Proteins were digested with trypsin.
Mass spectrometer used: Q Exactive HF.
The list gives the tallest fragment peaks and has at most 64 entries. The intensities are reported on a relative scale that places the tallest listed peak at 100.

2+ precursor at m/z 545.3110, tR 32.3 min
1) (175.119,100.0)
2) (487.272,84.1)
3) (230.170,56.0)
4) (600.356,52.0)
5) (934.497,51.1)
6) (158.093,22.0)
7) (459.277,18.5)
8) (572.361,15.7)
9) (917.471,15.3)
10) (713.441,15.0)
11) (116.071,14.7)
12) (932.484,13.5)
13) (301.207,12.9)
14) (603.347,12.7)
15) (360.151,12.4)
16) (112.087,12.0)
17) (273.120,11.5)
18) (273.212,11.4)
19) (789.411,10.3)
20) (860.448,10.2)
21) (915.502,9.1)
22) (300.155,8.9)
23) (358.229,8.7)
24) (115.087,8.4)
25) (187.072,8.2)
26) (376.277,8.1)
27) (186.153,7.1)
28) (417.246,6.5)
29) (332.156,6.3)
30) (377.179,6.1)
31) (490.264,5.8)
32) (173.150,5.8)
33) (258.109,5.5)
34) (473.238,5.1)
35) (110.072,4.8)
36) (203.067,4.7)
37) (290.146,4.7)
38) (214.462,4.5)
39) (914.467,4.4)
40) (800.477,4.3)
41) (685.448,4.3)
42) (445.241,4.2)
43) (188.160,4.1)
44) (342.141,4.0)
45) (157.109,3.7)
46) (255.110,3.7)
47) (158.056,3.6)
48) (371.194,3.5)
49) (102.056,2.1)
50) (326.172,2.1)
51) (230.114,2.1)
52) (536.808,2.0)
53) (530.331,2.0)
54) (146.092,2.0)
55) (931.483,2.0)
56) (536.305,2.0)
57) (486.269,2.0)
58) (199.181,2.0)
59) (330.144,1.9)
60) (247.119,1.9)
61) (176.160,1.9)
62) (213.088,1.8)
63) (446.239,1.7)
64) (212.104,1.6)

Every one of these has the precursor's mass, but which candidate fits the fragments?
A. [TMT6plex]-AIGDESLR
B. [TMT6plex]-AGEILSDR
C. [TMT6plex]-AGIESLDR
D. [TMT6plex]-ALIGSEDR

[TMT6plex]-AGEILSDR, listed as B. Number of matched b and y ions: 4 for A, 13 for B, 9 for C and 6 for D.

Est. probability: 0.99
Fragment annotation:
immonium E	102.056
immonium R-NH3	112.087
y1-H2O+	157.109
y1-NH3+	158.093
y1+	175.119
internal GE	187.072
internal SD	203.067
cleaved tag	230.170
y2-NH3+	273.120
a1+	273.212
y2+	290.146
internal GEI	300.155
b1+	301.207
b2+	358.229
y3-NH3+	360.151
y3+	377.179
a3+	459.277
y4-NH3+	473.238
b3+	487.272
y4+	490.264
parent-H2O++	536.305
parent-H2O++ isotope	536.808
a4+	572.361
b4+	600.356
y5+	603.347
a5+	685.448
b5+	713.441
y7+	789.411
b6+	800.477
b7+	915.502